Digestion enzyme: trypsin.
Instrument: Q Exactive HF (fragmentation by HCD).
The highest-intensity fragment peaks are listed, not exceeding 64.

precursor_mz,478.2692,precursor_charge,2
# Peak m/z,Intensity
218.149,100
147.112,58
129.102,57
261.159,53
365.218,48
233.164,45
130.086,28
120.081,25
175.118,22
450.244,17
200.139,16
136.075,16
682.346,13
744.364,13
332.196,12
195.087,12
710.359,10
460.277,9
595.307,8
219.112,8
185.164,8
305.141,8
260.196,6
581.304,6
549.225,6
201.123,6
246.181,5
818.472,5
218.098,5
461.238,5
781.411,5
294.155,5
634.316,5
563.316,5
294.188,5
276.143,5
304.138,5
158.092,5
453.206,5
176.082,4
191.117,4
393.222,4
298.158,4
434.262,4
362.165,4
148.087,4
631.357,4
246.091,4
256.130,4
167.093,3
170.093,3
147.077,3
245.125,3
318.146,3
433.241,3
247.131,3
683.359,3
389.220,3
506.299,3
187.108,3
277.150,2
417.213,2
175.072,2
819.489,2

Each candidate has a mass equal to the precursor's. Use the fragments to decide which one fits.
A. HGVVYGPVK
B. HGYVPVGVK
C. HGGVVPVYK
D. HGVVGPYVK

D, which is HGVVGPYVK. Matched b and y ions: 8 for A, 5 for B, 5 for C and 10 for D.

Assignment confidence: 0.99
Marked peaks: 129.102 is y1-18; 130.086 is y1-17; 136.075 is imm. Y; 147.112 is y1; 167.093 is a2; 195.087 is b2; 246.181 is y2; 276.143 is b3-18; 294.155 is b3; 318.146 is internal GPY; 393.222 is b4; 417.213 is internal VGPY; 450.244 is b5; 506.299 is y4; 563.316 is y5; 710.359 is b7; 818.472 is y8